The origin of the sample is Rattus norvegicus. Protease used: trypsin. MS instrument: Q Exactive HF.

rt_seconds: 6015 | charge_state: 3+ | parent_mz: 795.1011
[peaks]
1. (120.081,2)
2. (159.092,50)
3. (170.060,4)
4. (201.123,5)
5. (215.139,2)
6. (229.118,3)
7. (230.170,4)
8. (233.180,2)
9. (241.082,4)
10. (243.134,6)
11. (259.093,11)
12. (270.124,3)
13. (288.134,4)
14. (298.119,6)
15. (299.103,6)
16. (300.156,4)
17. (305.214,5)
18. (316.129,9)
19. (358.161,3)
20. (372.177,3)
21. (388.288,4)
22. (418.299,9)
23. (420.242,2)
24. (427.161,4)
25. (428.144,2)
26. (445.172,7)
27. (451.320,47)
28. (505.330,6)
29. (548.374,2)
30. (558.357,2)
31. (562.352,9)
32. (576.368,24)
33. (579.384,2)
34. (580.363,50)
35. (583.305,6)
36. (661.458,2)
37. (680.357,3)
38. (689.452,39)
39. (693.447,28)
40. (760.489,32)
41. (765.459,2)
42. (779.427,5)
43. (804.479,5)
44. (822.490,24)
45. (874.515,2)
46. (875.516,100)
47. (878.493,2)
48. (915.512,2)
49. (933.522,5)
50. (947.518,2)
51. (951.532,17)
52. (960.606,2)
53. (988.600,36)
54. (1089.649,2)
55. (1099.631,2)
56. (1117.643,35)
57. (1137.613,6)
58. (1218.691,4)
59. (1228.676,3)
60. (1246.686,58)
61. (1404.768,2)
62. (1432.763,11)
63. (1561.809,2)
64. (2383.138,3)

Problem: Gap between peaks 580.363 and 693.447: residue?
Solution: That is a gap of 113.084, so it matches leucine or isoleucine (L/I) (residue mass 113.084).

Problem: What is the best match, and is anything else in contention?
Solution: (tmtpro)-LSALADLEEWEELEK(tmtpro)
Confidence: 0.99

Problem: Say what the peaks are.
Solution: Imm-W (159.092), int DL-CO (201.123), int LE-CO (215.139), int DL (229.118), int EE-H2O (241.082), int LE (243.134), int EE (259.093), int EW-CO (288.134), int EW-H2O (298.119), int LAD (300.156), cleaved tag (305.214), int EW (316.129), int DLE (358.161), int LEE (372.177), b1 (418.299), int EEW-H2O (427.161), int EEW (445.172), y1 (451.320), b2 (505.330), a3 (548.374), b3-H2O (558.357), y2-H2O (562.352), b3 (576.368), y2 (580.363), a4 (661.458), b4 (689.452), y3 (693.447), b5 (760.489), y4-H2O (804.479), y4 (822.490), b6 (875.516), y5-H2O (933.522), y5 (951.532), a7 (960.606), b7 (988.600), a8 (1089.649), b8-H2O (1099.631), b8 (1117.643), y6 (1137.613), a9 (1218.691), b9-H2O (1228.676), b9 (1246.686), a10 (1404.768), b10 (1432.763), b11 (1561.809)